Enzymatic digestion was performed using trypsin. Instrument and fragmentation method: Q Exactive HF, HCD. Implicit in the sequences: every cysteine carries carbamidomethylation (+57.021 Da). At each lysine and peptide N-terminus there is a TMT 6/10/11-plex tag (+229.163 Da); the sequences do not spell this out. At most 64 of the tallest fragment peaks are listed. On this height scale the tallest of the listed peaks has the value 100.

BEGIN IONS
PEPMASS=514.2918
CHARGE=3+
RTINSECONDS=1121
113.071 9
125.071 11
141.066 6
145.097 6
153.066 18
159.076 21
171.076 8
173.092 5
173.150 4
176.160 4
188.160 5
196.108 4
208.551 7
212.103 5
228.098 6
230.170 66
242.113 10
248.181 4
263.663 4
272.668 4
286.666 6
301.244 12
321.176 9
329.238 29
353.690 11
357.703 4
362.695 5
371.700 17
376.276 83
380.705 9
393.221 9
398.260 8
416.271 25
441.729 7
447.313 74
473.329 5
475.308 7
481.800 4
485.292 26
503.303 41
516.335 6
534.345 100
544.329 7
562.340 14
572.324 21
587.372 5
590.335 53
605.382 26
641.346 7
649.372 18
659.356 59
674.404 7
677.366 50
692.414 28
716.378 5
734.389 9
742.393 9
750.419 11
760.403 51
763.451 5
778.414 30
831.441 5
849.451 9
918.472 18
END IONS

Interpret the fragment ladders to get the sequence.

The uncharged mass of the precursor at m/z 514.2918 (3+) is 1539.854 Da.

Reading from the C-terminal end, the y series starts at water plus a proton (19.018):
y1 376.276: +357.258 = K(+229.16)
y2 447.313: +71.037 = A
y3 534.345: +87.032 = S
y4 605.382: +71.037 = A
y5 692.414: +87.032 = S
y6 763.451: +71.037 = A
Delta mass, final y ion to intact peptide (MH+): 777.41 = unidentified residues

b ions in order from the N-terminus, measured from a proton (1.007):
b1 329.238: +328.231 = V with the terminal +229.16
b2 416.271: +87.033 = S
b3 503.303: +87.032 = S
b4 590.335: +87.032 = S
b5 677.366: +87.031 = S
b6 778.414: +101.048 = T
b7 849.451: +71.037 = A

Result: VSSSSTASASAK, 1539.851 Da (calculated).

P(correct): 99%
Labelled peaks:
internal AS-H2O	141.066
internal TA-CO	145.097
internal AS	159.076
internal TA	173.092
whole tag	230.170
a1+	301.244
b1+	329.238
y1+	376.276
b2-H2O+	398.260
b2+	416.271
y2+	447.313
a3+	475.308
b3-H2O+	485.292
b3+	503.303
y3-H2O+	516.335
y3+	534.345
a4+	562.340
b4-H2O+	572.324
y4-H2O+	587.372
b4+	590.335
y4+	605.382
a5+	649.372
b5-H2O+	659.356
y5-H2O+	674.404
b5+	677.366
y5+	692.414
a6+	750.419
b6-H2O+	760.403
y6+	763.451
b6+	778.414
b7-H2O+	831.441
b7+	849.451
b8-H2O+	918.472